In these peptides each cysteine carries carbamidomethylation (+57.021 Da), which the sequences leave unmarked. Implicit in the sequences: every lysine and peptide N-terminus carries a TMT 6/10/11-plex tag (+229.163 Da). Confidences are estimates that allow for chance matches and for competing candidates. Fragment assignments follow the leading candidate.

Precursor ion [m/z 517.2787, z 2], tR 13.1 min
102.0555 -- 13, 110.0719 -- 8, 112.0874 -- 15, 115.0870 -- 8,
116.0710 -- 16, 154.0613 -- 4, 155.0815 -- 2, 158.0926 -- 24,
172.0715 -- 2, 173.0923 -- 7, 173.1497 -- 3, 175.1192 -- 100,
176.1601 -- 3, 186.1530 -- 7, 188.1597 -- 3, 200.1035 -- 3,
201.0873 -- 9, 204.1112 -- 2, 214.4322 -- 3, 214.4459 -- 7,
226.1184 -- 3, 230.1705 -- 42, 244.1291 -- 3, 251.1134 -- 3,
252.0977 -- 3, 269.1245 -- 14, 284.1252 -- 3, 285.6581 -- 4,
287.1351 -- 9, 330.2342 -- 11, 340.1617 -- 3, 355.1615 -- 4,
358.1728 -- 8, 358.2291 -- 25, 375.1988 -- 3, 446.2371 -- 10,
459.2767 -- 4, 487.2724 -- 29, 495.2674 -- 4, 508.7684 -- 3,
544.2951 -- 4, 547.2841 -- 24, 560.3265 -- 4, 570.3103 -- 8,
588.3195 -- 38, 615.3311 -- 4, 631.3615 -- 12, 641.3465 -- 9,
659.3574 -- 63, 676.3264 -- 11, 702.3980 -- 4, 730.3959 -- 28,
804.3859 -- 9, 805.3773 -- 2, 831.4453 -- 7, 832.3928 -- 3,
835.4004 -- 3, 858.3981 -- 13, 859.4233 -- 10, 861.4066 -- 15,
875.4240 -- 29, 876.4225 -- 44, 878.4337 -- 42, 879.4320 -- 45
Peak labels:
imm E	102.0555
imm R-NH3	112.0874
int(TA-H2O)	155.0815
y1-NH3	158.0926
int(TA)	173.0923
y1	175.1192
int(AE)	201.0873
int(TAA-H2O)	226.1184
intact tag	230.1705
int(TAA)	244.1291
y2-NH3	287.1351
a1	330.2342
y3-NH3	358.1728
b1	358.2291
y3	375.1988
y4	446.2371
a2	459.2767
b2	487.2724
parent-NH3++	508.7684
y5	547.2841
a3	560.3265
b3-H2O	570.3103
b3	588.3195
a4	631.3615
b4-H2O	641.3465
b4	659.3574
y6	676.3264
a5	702.3980
b5	730.3959
Leading candidate: QETAAER - very high, 99%
Formula: C39[13C]4H73N12[15N]O16 | Explained intensity: 61% | Bond coverage: 6 of 6 | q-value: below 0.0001 | Protein's organism: Mus musculus | Neutral mass: 1032.543 Da | Order not fixed by the main ion series: none

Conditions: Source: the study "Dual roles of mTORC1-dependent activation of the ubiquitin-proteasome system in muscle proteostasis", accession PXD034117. Species sampled: Mus musculus. Proteomics of mouse muscle with chronic mTORC1 stimulation through muscle-specific Tsc1 deletion, with or without PKB/Akt stimulation, compared with controls. The study tests how mTORC1 drives ubiquitin-proteasome system stimulation and muscle atrophy. Proteolysis: trypsin. What were the spectra measured on? Q Exactive HF.